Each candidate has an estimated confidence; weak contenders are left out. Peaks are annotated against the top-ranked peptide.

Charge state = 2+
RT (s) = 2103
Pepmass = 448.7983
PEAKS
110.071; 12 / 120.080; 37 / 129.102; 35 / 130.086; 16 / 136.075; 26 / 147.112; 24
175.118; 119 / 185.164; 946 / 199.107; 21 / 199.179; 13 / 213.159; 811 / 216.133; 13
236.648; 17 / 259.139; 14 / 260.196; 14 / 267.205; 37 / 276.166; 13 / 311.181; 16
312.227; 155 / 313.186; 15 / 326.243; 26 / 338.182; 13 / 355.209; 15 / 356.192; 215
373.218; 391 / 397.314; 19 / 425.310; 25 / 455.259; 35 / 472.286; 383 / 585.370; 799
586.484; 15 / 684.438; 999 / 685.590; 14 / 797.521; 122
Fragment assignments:
175.118 → y1 +R
276.166 → y2 +T
373.218 → y3 +P
472.286 → y4 +V
236.648 → y4(2+)
585.370 → y5 +L
684.438 → y6 +V
797.521 → y7 +L
213.159 → b2 +VL
312.227 → b3 +V
425.310 → b4 +L
259.139 → y2-17
355.209 → y3-18
356.192 → y3-17
455.259 → y4-17
185.164 → a2
397.314 → a4
199.107 → internal PT
326.243 → internal LVL
Sequences that fit:
1. VLVLVPTR [99%]
Error: -3.8 ppm
Intensity explained: 94%
Cleavages seen: 7 of 7
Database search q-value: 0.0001
Protein: Probable ATP-dependent RNA helicase DDX27 (DDX27, Q96GQ7)
Measured neutral mass: 895.582 Da

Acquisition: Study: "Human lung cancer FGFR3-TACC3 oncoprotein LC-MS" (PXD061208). The biological source of the sample is Homo sapiens. Experimental condition: strain: A549; material: cell lysate immunoprecipitate; genotype: FGFR3 overexpression; extract: anti-FLAG immunoprecipitation. Protein digestion was performed with trypsin. Acquired on Orbitrap Exploris 480 with HCD.